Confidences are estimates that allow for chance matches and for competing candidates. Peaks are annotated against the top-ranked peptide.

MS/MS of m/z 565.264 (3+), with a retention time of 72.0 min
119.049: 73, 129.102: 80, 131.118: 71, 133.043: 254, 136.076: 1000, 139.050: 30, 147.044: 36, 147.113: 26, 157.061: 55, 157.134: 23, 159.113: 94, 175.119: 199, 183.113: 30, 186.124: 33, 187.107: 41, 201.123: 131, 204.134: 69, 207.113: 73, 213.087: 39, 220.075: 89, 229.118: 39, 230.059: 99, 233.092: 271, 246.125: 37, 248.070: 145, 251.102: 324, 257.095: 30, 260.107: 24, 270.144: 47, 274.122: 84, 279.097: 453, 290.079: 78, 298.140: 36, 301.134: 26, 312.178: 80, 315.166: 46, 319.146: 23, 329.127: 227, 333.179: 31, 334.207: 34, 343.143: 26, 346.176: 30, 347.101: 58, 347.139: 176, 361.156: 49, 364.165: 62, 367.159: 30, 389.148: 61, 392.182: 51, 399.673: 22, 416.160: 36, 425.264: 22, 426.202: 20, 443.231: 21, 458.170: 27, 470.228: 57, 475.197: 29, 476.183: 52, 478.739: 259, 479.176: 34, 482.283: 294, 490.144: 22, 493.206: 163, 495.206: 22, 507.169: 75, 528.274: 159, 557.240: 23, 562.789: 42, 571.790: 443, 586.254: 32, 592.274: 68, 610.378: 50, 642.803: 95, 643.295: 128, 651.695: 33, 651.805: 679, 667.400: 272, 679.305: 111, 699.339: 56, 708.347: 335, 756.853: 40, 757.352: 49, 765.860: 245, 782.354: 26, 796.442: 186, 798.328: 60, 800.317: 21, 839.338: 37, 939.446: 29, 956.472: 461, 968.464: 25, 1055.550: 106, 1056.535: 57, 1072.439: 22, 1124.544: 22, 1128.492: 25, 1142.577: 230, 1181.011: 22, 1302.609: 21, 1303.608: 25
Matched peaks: 175.119 (y1), 312.178 (y2), 425.264 (y3), 482.283 (y4), 610.378 (y5), 667.400 (y6), 334.207 (y6 2+), 796.442 (y7), 956.472 (y8), 478.739 (y8 2+), 1055.550 (y9), 528.274 (y9 2+), 1142.577 (y10), 571.790 (y10 2+), 1302.609 (y11), 651.805 (y11 2+), 708.347 (y12 2+), 765.860 (y13 2+), 279.097 (b2), 392.182 (b3), 939.446 (y8-NH3), 470.228 (y8-NH3 2+), 562.789 (y10-H2O 2+), 642.803 (y11-H2O 2+), 643.295 (y11-NH3 2+), 699.339 (y12-H2O 2+), 756.853 (y13-H2O 2+), 757.352 (y13-NH3 2+), 251.102 (a2), 159.113 (int SV-CO), 186.124 (int GK), 187.107 (int SV), 201.123 (int DL-CO), 220.075 (int C[Carbamidomethyl]S-CO), 229.118 (int DL), 230.059 (int C[Carbamidomethyl]S-H2O), 246.125 (int LC[Carbamidomethyl]-CO), 248.070 (int C[Carbamidomethyl]S), 260.107 (int VC[Carbamidomethyl]), 274.122 (int LC[Carbamidomethyl]), 290.079 (int C[Carbamidomethyl]E), 315.166 (int EGK), 329.127 (int C[Carbamidomethyl]SV-H2O), 343.143 (int LC[Carbamidomethyl]S-H2O), 347.101 (int C[Carbamidomethyl]EG), 347.139 (int C[Carbamidomethyl]SV), 361.156 (int LC[Carbamidomethyl]S), 389.148 (int DLC[Carbamidomethyl]), 475.197 (int C[Carbamidomethyl]EGK), 476.183 (int DLC[Carbamidomethyl]S), 507.169 (int C[Carbamidomethyl]SVC[Carbamidomethyl]), 133.043 (immonium C(cam)), 136.076 (immonium Y), 1303.608 (y11 iso1)
Candidates, best first:
* YDLC[Carbamidomethyl]SVC[Carbamidomethyl]EGKGLHR | very high, 99%
Modifications: carbamidomethylation on C4 and carbamidomethylation on C7 | Formula: C70H112N22O23S2 | Theoretical neutral mass: 1692.7712 Da | Bonds covered: 13 of 13 | Source protein: Sequestosome-1 (SQSTM1, Q13501) | Location: 148-161 | Residues whose order the peaks leave open: none

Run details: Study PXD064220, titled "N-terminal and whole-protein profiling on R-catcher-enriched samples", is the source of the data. The sample comes from Homo sapiens. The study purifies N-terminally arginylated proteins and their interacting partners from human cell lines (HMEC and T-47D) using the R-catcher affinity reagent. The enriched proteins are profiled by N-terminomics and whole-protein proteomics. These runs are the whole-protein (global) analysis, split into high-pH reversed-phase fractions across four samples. Sample conditions: material: cell line lysate, R-catcher-enriched proteins; treatment: R-catcher pull-down (N-terminal arginylation binder); extract: whole-protein tryptic digest, high-pH RPLC fractionated; fraction: high-pH fraction 12. Proteolysis: trypsin. Fragmentation was carried out by HCD, with Q Exactive as the instrument.